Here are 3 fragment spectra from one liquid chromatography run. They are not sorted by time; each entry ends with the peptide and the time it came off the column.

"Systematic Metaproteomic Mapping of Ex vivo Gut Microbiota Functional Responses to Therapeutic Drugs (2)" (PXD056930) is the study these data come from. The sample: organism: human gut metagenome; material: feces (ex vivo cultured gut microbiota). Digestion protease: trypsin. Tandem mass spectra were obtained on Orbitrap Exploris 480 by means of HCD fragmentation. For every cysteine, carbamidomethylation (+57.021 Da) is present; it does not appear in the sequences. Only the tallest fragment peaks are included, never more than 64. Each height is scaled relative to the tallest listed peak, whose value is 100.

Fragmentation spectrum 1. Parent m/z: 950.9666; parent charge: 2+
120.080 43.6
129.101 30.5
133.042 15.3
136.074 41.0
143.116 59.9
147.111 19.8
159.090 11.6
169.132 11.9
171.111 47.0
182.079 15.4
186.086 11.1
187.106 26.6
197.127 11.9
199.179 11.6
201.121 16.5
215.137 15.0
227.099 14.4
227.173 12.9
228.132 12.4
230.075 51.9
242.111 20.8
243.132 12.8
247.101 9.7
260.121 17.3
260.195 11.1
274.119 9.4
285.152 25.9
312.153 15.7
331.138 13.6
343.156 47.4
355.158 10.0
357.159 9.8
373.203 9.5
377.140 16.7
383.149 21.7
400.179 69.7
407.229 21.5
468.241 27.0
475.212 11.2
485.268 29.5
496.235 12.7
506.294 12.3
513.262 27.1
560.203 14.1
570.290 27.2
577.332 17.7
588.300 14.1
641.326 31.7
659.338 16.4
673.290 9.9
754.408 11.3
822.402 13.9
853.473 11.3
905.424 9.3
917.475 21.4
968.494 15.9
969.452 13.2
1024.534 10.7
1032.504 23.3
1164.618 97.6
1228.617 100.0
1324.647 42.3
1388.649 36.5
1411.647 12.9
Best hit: GINDLCPVDYLAYM(+15.99)LK
Est. probability: 99%
Assignments: 1228.617 (y10+); 1164.618 (y10-CH4SO+); 400.179 (b4+); 143.116 (a2+); 230.075 (int. ND); 343.156 (int. IND); 171.111 (b2+); 1324.647 (y11-CH4SO+); 136.074 (immonium Y); 1388.649 (y11+); 641.326 (y5+); 129.101 (y1-H2O+); 485.268 (a5+); 570.290 (y4+); 513.262 (b5+); 285.152 (b3+); 1032.504 (y8+); 383.149 (b4-NH3+); 407.229 (y3+); 917.475 (y7+); 147.111 (y1+); 577.332 (y5-CH4SO+); 659.338 (int. PVDYLA); 968.494 (y8-CH4SO+); 312.153 (int. PVD); 133.042 (immonium C(cam)); 588.300 (int. PVDYL); 496.235 (b5-NH3+); 228.132 (int. IN); 506.294 (y4-CH4SO+); 197.127 (int. PV); 169.132 (int. PV-CO); 853.473 (y7-CH4SO+); 754.408 (y6+); 475.212 (int. PVDY); 260.195 (y2+); 673.290 (b6+); 274.119 (int. LC)
Retention time: 53.6 min

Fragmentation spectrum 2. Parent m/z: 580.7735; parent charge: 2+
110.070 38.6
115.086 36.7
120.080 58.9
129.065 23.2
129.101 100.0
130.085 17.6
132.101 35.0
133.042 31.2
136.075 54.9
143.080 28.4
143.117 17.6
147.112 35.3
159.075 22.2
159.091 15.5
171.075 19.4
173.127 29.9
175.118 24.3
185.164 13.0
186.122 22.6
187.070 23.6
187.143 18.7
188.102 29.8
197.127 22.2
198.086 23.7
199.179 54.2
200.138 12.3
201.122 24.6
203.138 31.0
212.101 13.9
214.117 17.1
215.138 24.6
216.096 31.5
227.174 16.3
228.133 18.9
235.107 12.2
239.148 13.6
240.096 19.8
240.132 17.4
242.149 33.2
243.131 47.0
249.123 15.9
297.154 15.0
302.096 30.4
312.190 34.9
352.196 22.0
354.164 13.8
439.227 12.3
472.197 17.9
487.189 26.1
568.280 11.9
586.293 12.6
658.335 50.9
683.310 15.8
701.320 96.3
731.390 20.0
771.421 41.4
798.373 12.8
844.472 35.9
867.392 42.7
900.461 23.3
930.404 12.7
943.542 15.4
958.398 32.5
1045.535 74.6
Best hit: TIHSFDPCLA
Est. probability: 90%
Could also be: TLHSFDPCLA - 10%
Assignments, taking the likeliest candidate: 701.320 (b6+); 120.080 (immonium F); 110.070 (immonium H); 958.398 (b8+); 133.042 (immonium C(cam)); 203.138 (y2+); 487.189 (int. HSFD); 215.138 (b2+); 197.127 (b2-H2O+); 352.196 (b3+); 187.143 (a2+); 683.310 (b6-H2O+); 798.373 (b7+); 930.404 (a8+); 586.293 (b5+); 439.227 (b4+); 568.280 (b5-H2O+)
Retention time: 31.7 min

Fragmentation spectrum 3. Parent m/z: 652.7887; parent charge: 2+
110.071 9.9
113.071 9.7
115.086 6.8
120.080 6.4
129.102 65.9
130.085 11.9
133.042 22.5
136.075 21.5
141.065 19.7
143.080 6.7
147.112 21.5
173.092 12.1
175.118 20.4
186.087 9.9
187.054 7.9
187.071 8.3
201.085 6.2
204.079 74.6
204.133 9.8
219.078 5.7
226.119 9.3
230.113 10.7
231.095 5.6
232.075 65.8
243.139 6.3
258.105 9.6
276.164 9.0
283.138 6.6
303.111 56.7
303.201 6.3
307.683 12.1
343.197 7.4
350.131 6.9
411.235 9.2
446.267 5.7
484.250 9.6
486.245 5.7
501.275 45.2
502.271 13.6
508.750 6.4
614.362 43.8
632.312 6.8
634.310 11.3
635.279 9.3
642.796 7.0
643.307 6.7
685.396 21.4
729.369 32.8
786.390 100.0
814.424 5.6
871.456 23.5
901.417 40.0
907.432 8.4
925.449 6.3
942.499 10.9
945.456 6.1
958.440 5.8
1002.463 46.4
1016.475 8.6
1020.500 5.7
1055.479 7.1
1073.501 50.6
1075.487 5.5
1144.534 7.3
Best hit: CAATDGPMPQTR
Est. probability: 99%
Assignments: 786.390 (y7+); 204.079 (a2+); 232.075 (b2+); 303.111 (b3+); 1073.501 (y10+); 1002.463 (y9+); 501.275 (y4+); 901.417 (y8+); 729.369 (y6+); 133.042 (a1+); 175.118 (y1+); 173.092 (int. AT); 230.113 (int. QT); 484.250 (y4-NH3+); 226.119 (int. PQ); 276.164 (y2+); 1144.534 (y11+); 115.086 (int. AA-CO); 632.312 (y5+); 143.080 (int. AA)
Retention time: 14.6 min